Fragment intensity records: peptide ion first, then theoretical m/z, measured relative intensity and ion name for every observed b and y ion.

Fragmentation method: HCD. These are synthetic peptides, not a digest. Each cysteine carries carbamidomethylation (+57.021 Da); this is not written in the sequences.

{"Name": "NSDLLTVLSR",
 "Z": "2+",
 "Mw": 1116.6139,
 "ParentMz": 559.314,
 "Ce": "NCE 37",
 "MZ": [175.119, 202.082, 262.151, 317.109, 375.235, 430.193, 474.303, 575.351, 688.435, 801.519, 916.546, 1003.578],
 "rel_int": [170, 619, 120, 400, 210, 80, 230, 999, 779, 370, 380, 70],
 "assignment": ["y1", "b2", "y2", "b3", "y3", "b4", "y4", "y5", "y6", "y7", "y8", "y9"]}

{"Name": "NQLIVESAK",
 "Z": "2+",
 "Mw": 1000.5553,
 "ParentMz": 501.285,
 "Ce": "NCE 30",
 "MZ": [147.113, 218.150, 243.109, 305.182, 356.193, 434.225, 469.277, 533.293, 646.377, 759.461],
 "rel_int": [100, 60, 739, 260, 290, 290, 20, 749, 979, 999],
 "assignment": ["y1", "y2", "b2", "y3", "b3", "y4", "b4", "y5", "y6", "y7"]}

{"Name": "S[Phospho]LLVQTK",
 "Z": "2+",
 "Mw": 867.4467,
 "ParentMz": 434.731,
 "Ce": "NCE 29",
 "MZ": [147.113, 248.160, 281.090, 294.689, 376.219, 394.174, 475.287, 588.372, 701.456],
 "rel_int": [110, 260, 60, 120, 200, 50, 829, 999, 160],
 "assignment": ["y1", "y2", "b2", "y5 2+", "y3", "b3", "y4", "y5", "y6"]}

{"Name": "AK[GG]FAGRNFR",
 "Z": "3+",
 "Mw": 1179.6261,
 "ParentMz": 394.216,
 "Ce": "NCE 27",
 "MZ": [175.119, 325.180, 360.699, 434.233, 555.302],
 "rel_int": [20, 30, 90, 999, 100],
 "assignment": ["y1", "y5 2+", "y6 2+", "y7 2+", "y8 2+"]}

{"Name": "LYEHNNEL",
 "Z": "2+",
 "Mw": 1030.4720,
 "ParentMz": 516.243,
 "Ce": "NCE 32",
 "MZ": [132.102, 261.145, 277.155, 329.153, 386.175, 450.696, 489.230, 543.256, 626.289, 657.299, 755.332, 771.342, 900.385, 918.395],
 "rel_int": [999, 31, 406, 156, 250, 146, 42, 302, 312, 510, 437, 989, 822, 541],
 "assignment": ["y1", "y2", "b2", "b5 2+", "b6 2+", "b7 2+", "y4", "b4", "y5", "b5", "y6", "b6", "b7", "y7"]}

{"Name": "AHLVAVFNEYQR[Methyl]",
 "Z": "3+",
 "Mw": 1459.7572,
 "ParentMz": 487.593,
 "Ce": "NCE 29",
 "MZ": [189.135, 209.103, 317.193, 322.187, 362.175, 421.256, 480.257, 492.293, 591.361, 609.299, 723.342, 738.430, 852.473, 870.410],
 "rel_int": [200, 210, 430, 240, 30, 210, 639, 999, 929, 460, 629, 190, 30, 170],
 "assignment": ["y1", "b2", "y2", "b3", "y5 2+", "b4", "y3", "b5", "b6", "y4", "y5", "b7", "b8", "y6"]}